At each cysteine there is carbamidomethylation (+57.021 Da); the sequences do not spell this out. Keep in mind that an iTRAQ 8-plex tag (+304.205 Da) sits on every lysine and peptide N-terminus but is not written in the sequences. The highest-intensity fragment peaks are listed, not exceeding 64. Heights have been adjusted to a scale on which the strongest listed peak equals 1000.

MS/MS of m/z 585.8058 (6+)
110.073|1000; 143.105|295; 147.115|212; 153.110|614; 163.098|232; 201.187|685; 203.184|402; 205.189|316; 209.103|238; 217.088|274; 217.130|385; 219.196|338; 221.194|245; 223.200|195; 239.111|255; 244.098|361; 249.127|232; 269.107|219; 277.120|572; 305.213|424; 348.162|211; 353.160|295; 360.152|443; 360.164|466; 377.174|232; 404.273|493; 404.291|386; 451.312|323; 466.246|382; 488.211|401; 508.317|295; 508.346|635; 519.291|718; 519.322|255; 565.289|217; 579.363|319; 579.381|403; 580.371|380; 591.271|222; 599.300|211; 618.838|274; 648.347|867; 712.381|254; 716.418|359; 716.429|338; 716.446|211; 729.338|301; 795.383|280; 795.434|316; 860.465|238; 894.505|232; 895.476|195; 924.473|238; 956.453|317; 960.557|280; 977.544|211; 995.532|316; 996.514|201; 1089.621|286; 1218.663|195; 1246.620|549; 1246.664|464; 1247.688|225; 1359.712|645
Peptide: VDEFVTHNLPFDQINEAFELMHAGK [0.99]
Mods: only the fixed ones; Mass error: +0.0 ppm; Intensity explained: 36%; Backbone bonds with an ion: 13 of 24; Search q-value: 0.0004; Stretches of unproven order: V1-E3, H7-N8, P10-A17, L20-M21
Peaks accounted for: 110.073 is immonium H; 305.213 is whole tag; 360.152 is internal PFD; 451.312 is y1; 488.211 is internal PFDQ; 508.346 is y2; 579.381 is y3; 618.838 is y8^2+; 648.347 is b3; 716.429 is y4; 795.434 is b4; 894.505 is b5; 960.557 is y6; 977.544 is b6-18; 995.532 is b6; 1089.621 is y7; 1218.663 is y8-18; 1246.620 is b8; 1359.712 is b9

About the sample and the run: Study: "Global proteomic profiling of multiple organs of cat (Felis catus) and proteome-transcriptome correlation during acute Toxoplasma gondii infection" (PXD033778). Species of origin: Felis catus. Sample conditions: time: 7 days post-infection. The digesting enzyme was trypsin. Data acquired on TripleTOF 5600.